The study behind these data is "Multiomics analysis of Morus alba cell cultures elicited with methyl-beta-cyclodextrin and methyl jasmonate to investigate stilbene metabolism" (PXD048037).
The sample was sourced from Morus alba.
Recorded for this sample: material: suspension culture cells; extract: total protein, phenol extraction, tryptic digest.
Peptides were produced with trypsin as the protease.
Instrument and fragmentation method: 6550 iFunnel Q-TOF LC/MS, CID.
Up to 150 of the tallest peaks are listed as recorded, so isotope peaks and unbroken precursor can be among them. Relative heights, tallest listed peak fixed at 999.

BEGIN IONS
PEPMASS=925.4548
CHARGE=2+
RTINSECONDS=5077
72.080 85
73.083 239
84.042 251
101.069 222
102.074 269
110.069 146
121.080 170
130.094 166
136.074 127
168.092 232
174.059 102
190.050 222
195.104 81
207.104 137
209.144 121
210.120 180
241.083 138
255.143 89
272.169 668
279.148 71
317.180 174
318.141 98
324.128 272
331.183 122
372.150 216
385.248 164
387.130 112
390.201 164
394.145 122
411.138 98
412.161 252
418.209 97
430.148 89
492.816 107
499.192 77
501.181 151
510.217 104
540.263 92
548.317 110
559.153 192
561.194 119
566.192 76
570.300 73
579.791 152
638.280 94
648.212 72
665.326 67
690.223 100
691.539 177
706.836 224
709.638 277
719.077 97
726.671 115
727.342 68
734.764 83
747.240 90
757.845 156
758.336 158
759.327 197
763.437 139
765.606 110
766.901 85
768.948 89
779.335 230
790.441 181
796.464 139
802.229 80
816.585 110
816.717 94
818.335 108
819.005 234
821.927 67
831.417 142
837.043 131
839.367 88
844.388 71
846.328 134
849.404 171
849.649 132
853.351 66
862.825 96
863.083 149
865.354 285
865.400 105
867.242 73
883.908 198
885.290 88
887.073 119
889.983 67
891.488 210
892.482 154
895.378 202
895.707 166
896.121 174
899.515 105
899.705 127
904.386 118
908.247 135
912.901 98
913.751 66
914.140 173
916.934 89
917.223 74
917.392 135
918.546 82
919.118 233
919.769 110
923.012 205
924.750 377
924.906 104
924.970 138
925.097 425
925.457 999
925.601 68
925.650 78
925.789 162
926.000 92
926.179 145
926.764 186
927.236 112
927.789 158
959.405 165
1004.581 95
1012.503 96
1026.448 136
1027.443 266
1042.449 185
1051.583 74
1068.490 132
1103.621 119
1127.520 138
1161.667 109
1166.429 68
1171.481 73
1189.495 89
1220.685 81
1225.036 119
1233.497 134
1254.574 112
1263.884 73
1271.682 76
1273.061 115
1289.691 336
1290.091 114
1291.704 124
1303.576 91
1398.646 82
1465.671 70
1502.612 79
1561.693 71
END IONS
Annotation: 272.169 -> y2, 385.248 -> y3, 548.317 -> y4, 790.441 -> y6, 891.488 -> y7, 1004.581 -> y8, 1103.621 -> y9, 1289.691 -> y11, 766.901 -> y13++, 190.050 -> b1, 561.194 -> b4, 690.223 -> b5, 846.328 -> b7, 959.405 -> b8, 1189.495 -> b10, 1465.671 -> b12, 255.143 -> y2-NH3, 1271.682 -> y11-H2O, 821.927 -> y14-H2O++, 1042.449 -> b9-H2O, 1171.481 -> b10-H2O, 1561.693 -> b13-NH3, 818.335 -> a7, 916.934 -> p-NH3++, 72.080 -> V immonium, 101.069 -> Q immonium, 136.074 -> Y immonium
Putative peptide: (+42.01)-M(+15.99)QNEEGVITELYIPR
Confidence in the match: 99%
Not ruled out: nothing close
Modified residues: acetylation on the N-terminus and oxidation on M1
Elemental formula: C80H128N20O28S
Calculated monoisotopic mass: 1848.8928 Da
Mass error: +1.2 ppm
Backbone bonds with an ion: 12 of 14
Observed mass: 1848.895 Da
Residues the ladder does not order: N3-E4, P14-R15